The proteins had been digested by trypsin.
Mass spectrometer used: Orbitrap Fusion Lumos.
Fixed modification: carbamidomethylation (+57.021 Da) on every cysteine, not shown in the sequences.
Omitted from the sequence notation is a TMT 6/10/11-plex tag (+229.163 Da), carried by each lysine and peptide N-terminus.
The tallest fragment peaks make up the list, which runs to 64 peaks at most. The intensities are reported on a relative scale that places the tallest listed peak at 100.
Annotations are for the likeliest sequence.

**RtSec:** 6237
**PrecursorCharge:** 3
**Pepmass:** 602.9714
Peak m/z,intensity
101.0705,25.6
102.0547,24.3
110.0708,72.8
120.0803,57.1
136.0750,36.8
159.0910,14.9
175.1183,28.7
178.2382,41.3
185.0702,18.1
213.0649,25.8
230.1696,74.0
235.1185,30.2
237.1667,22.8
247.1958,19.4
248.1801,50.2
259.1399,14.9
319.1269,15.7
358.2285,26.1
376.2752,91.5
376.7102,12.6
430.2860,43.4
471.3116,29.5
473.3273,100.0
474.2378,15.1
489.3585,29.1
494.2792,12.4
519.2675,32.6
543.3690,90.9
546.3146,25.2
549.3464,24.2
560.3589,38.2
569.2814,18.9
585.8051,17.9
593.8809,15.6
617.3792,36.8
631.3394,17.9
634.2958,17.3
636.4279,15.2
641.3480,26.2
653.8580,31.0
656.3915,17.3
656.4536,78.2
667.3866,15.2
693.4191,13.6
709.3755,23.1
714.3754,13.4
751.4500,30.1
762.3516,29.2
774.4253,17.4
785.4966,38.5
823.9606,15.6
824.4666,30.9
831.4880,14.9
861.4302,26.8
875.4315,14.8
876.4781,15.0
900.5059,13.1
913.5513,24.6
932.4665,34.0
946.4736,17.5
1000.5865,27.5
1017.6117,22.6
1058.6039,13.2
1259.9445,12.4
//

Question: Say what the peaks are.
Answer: 175.12 (y1), 519.27 (y4), 634.30 (y5), 762.35 (y6), 875.43 (y7), 946.47 (y8), 358.23 (b1), 471.31 (b2), 631.34 (b3), 861.43 (b5), 932.47 (b6), 259.14 (y2-NH3), 714.38 (b4-H2O), 101.07 (imm Q), 102.05 (imm E), 159.09 (imm W), 230.17 (intact tag)

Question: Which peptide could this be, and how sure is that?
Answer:
#1 QLCTEALQDGWTR (0.99)

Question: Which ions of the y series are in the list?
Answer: y1, y4, y5, y6, y7 and y8.

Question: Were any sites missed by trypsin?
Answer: It has none.

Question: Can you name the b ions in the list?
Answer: b1, b2, b3, b5 and b6.